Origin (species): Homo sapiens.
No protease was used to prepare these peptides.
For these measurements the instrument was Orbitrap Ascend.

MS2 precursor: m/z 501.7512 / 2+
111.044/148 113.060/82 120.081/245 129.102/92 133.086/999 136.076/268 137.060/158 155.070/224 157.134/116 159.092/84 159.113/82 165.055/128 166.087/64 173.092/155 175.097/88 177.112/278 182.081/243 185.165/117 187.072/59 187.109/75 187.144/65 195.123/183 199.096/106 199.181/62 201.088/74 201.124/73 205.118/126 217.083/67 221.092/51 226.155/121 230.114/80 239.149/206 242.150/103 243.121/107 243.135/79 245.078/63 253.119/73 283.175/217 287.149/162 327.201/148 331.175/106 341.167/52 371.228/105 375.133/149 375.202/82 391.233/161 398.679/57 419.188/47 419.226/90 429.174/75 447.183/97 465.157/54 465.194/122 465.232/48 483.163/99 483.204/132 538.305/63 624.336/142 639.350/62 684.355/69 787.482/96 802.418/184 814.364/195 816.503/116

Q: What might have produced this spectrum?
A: AEYTFPKF (0.99)

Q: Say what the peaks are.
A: immonium Y at 136.076, immonium F at 120.081, y(6) at 802.418, y(3) at 391.233, a(2) at 173.092, b(4) at 465.194, b(4)-H2O at 447.183, b(2) at 201.088, y(1) at 166.087, y(4) at 538.305, y(5) at 639.350

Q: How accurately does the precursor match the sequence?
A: +2.0 ppm, based on a calculated m/z of 501.7502.